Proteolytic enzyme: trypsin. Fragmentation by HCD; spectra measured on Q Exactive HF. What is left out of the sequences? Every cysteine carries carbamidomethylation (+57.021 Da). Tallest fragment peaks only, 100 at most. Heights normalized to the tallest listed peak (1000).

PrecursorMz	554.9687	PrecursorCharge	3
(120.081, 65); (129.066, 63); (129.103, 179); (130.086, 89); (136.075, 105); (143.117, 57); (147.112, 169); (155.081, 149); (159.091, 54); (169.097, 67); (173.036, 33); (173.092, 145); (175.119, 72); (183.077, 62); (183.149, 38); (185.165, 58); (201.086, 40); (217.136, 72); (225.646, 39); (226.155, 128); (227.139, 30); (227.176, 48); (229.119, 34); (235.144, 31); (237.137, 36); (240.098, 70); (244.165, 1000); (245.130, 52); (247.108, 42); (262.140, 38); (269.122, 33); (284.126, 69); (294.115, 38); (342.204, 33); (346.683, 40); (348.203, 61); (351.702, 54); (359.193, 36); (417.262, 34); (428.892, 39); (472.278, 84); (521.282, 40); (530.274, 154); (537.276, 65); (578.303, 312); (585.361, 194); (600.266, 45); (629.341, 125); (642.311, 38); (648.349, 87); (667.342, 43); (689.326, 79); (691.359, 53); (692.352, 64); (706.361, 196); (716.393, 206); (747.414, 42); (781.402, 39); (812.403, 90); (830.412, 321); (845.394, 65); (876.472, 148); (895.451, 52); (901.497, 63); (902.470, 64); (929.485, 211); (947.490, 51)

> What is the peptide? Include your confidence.
EAPIHVSNVMILDPK
Est. probability: 99%

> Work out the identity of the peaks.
{"y(1)-18": 129.103, "y(1)-17": 130.086, "y(1)": 147.112, "int AP": 169.097, "a(2)": 173.092, "b(2)-18": 183.077, "b(2)": 201.086, "int MI-28": 217.136, "y(2)-18": 226.155, "y(2)-17": 227.139, "int IL": 227.176, "int LD": 229.119, "int HV": 237.137, "y(2)": 244.165, "int MI": 245.130, "int ILD": 342.204, "int PIH": 348.203, "y(3)": 359.193, "y(4)": 472.278, "b(5)-18": 530.274, "y(5)": 585.361, "b(6)-18": 629.341, "int PIHVSN": 648.349, "y(6)": 716.393, "b(8)-18": 830.412, "b(9)-18": 929.485, "b(9)": 947.490}

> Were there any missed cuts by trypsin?
Missed cleavages: none.

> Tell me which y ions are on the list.
y1, y2, y3, y4, y5 and y6.

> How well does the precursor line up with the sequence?
The error is +1.9 ppm, given a calculated m/z of 554.9676.